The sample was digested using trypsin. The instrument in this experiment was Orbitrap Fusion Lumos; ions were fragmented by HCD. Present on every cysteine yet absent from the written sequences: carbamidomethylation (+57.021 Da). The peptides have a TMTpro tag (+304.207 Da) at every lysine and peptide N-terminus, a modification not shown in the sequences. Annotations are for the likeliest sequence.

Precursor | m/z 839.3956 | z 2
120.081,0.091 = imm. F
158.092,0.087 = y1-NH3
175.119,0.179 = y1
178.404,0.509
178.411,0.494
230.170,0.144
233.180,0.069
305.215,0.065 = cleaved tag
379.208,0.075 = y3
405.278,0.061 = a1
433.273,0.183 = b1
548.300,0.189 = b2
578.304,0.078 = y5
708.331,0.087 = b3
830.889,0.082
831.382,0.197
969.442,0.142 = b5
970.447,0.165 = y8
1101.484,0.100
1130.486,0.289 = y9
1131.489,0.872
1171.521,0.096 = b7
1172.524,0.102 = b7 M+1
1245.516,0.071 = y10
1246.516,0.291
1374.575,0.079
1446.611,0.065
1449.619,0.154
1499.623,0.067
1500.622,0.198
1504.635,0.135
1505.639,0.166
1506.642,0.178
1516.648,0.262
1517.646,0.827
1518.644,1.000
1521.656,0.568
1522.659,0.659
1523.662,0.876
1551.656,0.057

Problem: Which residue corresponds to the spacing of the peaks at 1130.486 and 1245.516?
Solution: The residue matching the gap of 115.030 is aspartate (D), residue mass 115.027.

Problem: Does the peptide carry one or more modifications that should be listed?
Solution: No modification to report.

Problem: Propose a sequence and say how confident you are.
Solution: QDCFNMAQGFR
Conf.: 99%
Not ruled out: none close

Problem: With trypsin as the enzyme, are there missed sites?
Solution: There are none.

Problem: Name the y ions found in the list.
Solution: y1, y3, y5, y8, y9 and y10.